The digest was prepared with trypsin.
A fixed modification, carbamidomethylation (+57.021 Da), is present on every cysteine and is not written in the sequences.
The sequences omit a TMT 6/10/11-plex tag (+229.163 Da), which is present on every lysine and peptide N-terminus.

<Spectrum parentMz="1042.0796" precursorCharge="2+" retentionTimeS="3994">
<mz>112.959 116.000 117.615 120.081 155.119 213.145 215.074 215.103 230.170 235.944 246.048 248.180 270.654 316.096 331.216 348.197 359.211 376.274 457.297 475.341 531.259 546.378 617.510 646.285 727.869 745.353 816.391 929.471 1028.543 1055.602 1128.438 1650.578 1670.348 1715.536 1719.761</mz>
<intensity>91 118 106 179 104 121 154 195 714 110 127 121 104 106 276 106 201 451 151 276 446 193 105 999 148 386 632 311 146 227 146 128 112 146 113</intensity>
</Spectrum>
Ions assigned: 376.274 is y1 | 475.341 is y2 | 546.378 is y3 | 1055.602 is y8 | 359.211 is b1 | 531.259 is b3 | 646.285 is b4 | 745.353 is b5 | 816.391 is b6 | 929.471 is b7 | 1028.543 is b8 | 331.216 is a1 | 215.103 is DV internal | 120.081 is imm(F) | 230.170 is cleaved tag
Possible identities:
1) EGDDVALVGFGTFAVK: firm
Modified residues: only the fixed ones
Chemical formula: C90[13C]8H153N19[15N]2O28
Calculated monoisotopic mass: 2082.1403 Da
Precursor mass error: +2.1 ppm
Explained intensity: 70%
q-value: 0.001
Neutral mass: 2082.145 Da
Order not fixed by the main ion series: G2-D3, G9-F13